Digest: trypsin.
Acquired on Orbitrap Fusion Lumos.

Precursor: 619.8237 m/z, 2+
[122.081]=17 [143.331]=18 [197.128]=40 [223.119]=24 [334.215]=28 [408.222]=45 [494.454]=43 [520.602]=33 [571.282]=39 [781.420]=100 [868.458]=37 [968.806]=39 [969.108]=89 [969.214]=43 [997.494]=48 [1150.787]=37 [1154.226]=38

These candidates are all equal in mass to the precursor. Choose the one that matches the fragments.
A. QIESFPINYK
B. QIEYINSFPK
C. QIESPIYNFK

C, that is, QIESPIYNFK.

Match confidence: 0.99
Fragment annotation: y6 (781.42); y8 (997.49); y3 (408.22); y4 (571.28); y7 (868.46)